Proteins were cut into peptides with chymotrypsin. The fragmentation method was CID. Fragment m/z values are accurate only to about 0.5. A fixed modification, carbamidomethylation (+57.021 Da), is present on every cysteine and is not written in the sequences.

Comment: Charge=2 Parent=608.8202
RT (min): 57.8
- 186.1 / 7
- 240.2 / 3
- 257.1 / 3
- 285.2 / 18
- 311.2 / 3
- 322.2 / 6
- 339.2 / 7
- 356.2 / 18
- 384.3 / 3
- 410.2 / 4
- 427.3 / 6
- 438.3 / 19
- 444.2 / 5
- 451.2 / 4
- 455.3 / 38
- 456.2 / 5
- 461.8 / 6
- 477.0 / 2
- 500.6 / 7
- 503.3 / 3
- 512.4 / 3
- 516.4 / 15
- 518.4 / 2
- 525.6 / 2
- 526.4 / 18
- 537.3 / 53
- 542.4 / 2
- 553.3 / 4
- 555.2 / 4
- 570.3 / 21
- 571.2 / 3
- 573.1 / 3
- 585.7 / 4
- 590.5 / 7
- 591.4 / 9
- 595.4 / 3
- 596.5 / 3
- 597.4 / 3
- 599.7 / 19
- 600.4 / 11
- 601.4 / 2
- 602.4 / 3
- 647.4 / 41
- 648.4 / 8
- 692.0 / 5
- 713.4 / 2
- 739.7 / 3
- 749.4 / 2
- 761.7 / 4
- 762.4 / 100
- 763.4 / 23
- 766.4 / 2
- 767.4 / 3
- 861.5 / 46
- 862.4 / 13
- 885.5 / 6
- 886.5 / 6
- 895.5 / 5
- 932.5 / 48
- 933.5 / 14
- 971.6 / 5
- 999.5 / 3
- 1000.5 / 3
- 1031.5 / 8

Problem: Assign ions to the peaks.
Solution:
322.2,y2 +RF
451.2,y3 +E
647.4,y5 +PV
762.4,y6 +D
861.5,y7 +V
932.5,y8 +A
1031.5,y9 +V
516.4,y9++
186.1,b2 +AN
285.2,b3 +V
356.2,b4 +A
455.3,b5 +V
570.3,b6 +D
766.4,b8 +PV
895.5,b9 +E
526.4,b10++ +R
339.2,b4-NH3
438.3,b5-NH3
553.3,b6-NH3
749.4,b8-NH3
257.1,a3
599.7,prec-H2O++
456.2,b5 13C
571.2,b6 13C
648.4,y5 13C
763.4,y6 13C
862.4,y7 13C
933.5,y8 13C

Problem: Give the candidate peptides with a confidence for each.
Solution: ANVAVDPVERF
Chance of being right: 99%
Also possible: none

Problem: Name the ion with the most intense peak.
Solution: The ion y6 gives the peak at m/z 762.4; it corresponds to the last 6 residues (DPVERF), charge 1+.

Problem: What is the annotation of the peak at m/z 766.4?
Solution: The peak at m/z 766.4 is b8: the first 8 residues (ANVAVDPV), charge 1+.

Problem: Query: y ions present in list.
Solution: y2, y3, y5, y6, y7, y8 and y9.